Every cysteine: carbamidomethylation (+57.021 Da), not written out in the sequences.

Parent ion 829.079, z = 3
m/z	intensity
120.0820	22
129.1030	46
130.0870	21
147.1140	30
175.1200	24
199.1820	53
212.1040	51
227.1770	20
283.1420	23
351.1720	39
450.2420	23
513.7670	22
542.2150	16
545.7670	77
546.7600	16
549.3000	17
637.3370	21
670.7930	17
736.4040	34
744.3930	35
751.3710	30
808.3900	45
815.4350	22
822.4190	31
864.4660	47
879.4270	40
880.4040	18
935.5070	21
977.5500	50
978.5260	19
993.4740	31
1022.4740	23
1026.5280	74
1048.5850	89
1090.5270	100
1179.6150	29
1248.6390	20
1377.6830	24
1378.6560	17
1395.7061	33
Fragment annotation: {"y1-H2O": 129.1030, "y1-NH3": 130.0870, "y1": 147.1140, "a2": 199.1820, "PN internal": 212.1040, "b2": 227.1770, "PNA internal": 283.1420, "y3": 351.1720, "y4": 450.2420, "y11-CH4SO 2+": 513.7670, "y11 2+": 545.7670, "b6": 637.3370, "b7": 736.4040, "y8-CH4SO": 744.3930, "y7": 751.3710, "y8": 808.3900, "y9-CH4SO": 815.4350, "b9": 864.4660, "y9": 879.4270, "b10": 977.5500, "y10": 993.4740, "y11-CH4SO": 1026.5280, "b11": 1048.5850, "y11": 1090.5270, "b13-H2O": 1248.6390, "b14-H2O": 1377.6830, "b14": 1395.7061}
Interpretation: LISGEHVGALAMSEPNAGSDVVGM[Oxidation]K, very strong
Order not fixed by the main ion series: S3-H6, G8-A9, M12-E14, S19-V21, G23-M24

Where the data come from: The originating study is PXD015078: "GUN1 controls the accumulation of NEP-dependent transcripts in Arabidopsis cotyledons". The sample under study is from Arabidopsis thaliana. Soluble proteins from ground 6 DAS seedlings in HEPES buffer, short SDS-PAGE, in-gel trypsin digestion; nanoLC on a 40 cm C18 column, 60 min gradient, Q Exactive HF DDA (top 30). Sample details: strain: Col-0; genotype: wild type; material: seedlings (cotyledons); treatment: lincomycin; time: 6 days after sowing; extract: soluble protein fraction. Protein digestion was performed with trypsin.